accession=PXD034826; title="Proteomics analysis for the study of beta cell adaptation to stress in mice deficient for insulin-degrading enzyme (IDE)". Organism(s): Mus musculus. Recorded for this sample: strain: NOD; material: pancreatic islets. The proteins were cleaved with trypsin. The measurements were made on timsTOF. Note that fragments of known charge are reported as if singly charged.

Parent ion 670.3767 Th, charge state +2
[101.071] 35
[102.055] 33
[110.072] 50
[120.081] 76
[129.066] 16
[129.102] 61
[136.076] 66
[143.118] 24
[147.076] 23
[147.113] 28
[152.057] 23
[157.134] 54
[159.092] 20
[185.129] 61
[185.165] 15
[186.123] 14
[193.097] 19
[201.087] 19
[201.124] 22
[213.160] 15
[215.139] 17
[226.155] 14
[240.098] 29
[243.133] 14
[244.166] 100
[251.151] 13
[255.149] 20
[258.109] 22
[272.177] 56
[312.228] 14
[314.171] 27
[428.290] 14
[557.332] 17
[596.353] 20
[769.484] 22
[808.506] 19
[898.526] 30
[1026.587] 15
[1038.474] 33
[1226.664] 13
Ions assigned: [(147.113, "y(1)"), (244.166, "y(2)"), (428.290, "y(4)"), (557.332, "y(5)"), (769.484, "y(7)"), (898.526, "y(8)"), (1026.587, "y(9)"), (1226.664, "y(11)"), (185.129, "b(2)"), (314.171, "b(3)"), (129.102, "y(1)-H2O"), (226.155, "y(2)-H2O"), (157.134, "a(2)"), (101.071, "immonium Q"), (102.055, "immonium E")]
Top candidate: IAEQEVLEALPK (0.99)
Molecular formula: C60H102N14O20; Theoretical neutral mass: 1338.7395 Da; Mass error: -0.5 ppm; Matched intensity: 44%; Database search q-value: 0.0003; From protein: Neutral cholesterol ester hydrolase 1 (Nceh1, Q8BLF1); Protein's organism: Mus musculus; Observed mass: 1338.739 Da